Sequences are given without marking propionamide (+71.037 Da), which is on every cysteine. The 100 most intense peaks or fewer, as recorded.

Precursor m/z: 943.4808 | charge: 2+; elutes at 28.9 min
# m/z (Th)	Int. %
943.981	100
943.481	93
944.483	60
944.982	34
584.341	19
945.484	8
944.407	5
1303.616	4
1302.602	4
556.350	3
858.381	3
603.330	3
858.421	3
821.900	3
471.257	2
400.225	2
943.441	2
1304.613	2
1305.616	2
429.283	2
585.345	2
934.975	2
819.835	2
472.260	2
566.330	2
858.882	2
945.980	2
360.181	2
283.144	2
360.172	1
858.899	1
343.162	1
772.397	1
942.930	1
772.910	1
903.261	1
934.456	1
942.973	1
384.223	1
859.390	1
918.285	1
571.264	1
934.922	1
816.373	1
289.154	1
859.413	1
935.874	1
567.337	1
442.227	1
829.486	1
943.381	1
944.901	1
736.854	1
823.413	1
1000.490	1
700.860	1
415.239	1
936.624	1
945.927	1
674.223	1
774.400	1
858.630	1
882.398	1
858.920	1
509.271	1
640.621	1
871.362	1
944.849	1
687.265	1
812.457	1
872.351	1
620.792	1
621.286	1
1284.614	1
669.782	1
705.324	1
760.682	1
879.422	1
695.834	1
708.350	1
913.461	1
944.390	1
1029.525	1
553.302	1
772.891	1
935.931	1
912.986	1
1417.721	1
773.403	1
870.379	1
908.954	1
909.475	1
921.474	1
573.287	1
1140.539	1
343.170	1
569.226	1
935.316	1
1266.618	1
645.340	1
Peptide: AVGDKLPECEAVCGKPK - 90%
Formula: C80H136N22O26S2 | Monoisotopic mass: 1884.9438 Da | Precursor mass error: +1.7 ppm | Intensity explained: 78% | Neutral mass: 1884.947 Da
Annotated peaks: p++ 13C = 943.981, p++ = 943.481, p++ 13C2 = 944.483, p++ 13C3 = 944.982, b6+ = 584.341, y11+ 13C = 1303.616, y11+ = 1302.602, y5+ = 603.330, y15++ = 858.421, b15++ = 821.900, b5+ = 471.257, y11+ 13C2 = 1304.613, y11+ 13C3 = 1305.616, y4+ = 429.283, b6+ 13C = 585.345, p-NH3++ = 934.975, b6-H2O+ = 566.330, internal CGK = 360.172, b4+ = 343.162, y13++ = 772.397, b6-H2O+ 13C = 567.337, y11-H2O+ = 1284.614, y12++ = 708.350, b12-NH3+ = 1266.618

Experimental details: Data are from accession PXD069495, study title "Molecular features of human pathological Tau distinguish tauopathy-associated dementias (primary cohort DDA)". The sample derives from Homo sapiens. Experimental condition: material: cerebral cortex; clinical group: Alzheimer disease; extract: sarkosyl-insoluble fraction. Digestion enzyme: trypsin. The measurements were made on timsTOF Pro.